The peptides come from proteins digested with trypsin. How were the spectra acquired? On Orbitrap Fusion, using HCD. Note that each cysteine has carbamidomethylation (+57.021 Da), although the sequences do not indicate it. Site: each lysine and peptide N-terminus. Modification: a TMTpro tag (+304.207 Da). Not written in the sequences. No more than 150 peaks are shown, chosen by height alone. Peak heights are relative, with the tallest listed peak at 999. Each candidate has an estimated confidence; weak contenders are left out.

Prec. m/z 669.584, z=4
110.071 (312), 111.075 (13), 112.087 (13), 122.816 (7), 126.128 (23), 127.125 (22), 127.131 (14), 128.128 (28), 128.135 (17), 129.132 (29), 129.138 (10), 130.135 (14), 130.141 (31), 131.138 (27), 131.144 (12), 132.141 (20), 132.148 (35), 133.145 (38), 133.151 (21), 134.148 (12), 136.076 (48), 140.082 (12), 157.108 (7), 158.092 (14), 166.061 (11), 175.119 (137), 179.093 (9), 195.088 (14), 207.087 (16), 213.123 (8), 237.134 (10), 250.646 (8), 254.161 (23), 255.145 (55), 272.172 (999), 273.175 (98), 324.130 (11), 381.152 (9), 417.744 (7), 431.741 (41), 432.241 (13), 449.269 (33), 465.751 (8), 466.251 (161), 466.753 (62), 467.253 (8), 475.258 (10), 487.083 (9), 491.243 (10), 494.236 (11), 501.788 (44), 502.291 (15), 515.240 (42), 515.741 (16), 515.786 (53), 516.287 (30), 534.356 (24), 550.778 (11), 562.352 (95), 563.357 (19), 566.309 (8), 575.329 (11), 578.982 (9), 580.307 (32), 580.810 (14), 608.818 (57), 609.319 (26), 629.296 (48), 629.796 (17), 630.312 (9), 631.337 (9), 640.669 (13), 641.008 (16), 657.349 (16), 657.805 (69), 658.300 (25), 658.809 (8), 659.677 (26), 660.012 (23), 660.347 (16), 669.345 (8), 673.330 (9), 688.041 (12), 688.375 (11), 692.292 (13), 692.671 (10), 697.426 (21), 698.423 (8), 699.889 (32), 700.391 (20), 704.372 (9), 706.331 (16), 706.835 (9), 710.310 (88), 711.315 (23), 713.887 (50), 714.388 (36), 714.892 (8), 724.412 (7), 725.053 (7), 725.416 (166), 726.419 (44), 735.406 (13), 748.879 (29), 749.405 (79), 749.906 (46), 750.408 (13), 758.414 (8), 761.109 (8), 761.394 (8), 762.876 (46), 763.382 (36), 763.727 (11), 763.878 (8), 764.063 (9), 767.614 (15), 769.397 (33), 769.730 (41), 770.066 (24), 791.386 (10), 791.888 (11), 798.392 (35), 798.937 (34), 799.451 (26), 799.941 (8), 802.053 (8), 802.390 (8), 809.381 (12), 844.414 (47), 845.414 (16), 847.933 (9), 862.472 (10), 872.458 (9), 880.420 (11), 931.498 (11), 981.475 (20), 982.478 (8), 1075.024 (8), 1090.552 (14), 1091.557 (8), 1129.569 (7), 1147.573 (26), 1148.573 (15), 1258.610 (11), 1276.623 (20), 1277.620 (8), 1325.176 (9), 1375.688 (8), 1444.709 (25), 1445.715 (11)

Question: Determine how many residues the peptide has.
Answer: Residues: 22.

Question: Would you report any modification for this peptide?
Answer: Modified: yes (phosphorylation on S6).

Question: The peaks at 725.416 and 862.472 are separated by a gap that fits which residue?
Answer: A difference of 137.056 is observed; it matches histidine (H), residue mass 137.059.

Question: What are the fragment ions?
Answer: 175.119 (y1) | 272.172 (y2) | 844.414 (y8) | 981.475 (y9) | 491.243 (y9++) | 449.269 (b2) | 562.352 (b3) | 725.416 (b4) | 862.472 (b5) | 431.741 (b5++) | 515.240 (b6++) | 629.296 (b8++) | 657.805 (b9++) | 706.331 (b10++) | 762.876 (b11++) | 798.392 (b12++) | 847.933 (b13++) | 630.312 (b15+++) | 673.330 (b16+++) | 802.053 (b20+++) | 157.108 (y1-H2O) | 158.092 (y1-NH3) | 254.161 (y2-H2O) | 255.145 (y2-NH3) | 931.498 (b6-H3PO4) | 466.251 (b6-H3PO4++) | 515.786 (b7-H3PO4++) | 580.307 (b8-H3PO4++) | 608.818 (b9-H3PO4++) | 657.349 (b10-H3PO4++) | 713.887 (b11-H3PO4++) | 749.405 (b12-H3PO4++) | 798.937 (b13-H3PO4++) | 534.356 (a3) | 195.088 (internal HG) | 237.134 (internal VH) | 324.130 (internal HGE) | 381.152 (internal HGEG) | 575.329 (internal PLAVHG) | 110.071 (immonium H) | 112.087 (immonium R-NH3) | 136.076 (immonium Y) | 126.128 (reporter ion) | 127.125 (reporter ion) | 127.131 (reporter ion) | 128.128 (reporter ion) | 128.135 (reporter ion) | 129.132 (reporter ion) | 129.138 (reporter ion) | 130.135 (reporter ion) | 130.141 (reporter ion) | 131.138 (reporter ion) | 131.144 (reporter ion) | 132.141 (reporter ion) | 132.148 (reporter ion) | 133.145 (reporter ion) | 133.151 (reporter ion) | 134.148 (reporter ion) | 111.075 (immonium H iso1) | 273.175 (y2 iso1) | 432.241 (b5++ iso1) | 466.753 (b6-H3PO4++ iso1) | 467.253 (b6-H3PO4++ iso2) | 515.741 (b6++ iso1) | 516.287 (b7-H3PO4++ iso1) | 563.357 (b3 iso1) | 580.810 (b8-H3PO4++ iso1) | 609.319 (b9-H3PO4++ iso1) | 629.796 (b8++ iso1) | 706.835 (b10++ iso1) | 714.388 (b11-H3PO4++ iso1) | 714.892 (b11-H3PO4++ iso2) | 726.419 (b4 iso1) | 749.906 (b12-H3PO4++ iso1) | 750.408 (b12-H3PO4++ iso2) | 763.382 (b11++ iso1) | 763.878 (b11++ iso2) | 802.390 (b20+++ iso1) | 845.414 (y8 iso1) | 982.478 (y9 iso1)

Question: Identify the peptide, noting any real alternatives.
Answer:
- GSIYHS[Phospho]VEGPLAVHGEGITDPR, probability 0.99

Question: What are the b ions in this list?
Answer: b2, b3, b4, b5, b6, b8, b9, b10, b11, b12, b13, b15, b16 and b20.

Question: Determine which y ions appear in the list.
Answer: y1, y2, y8 and y9.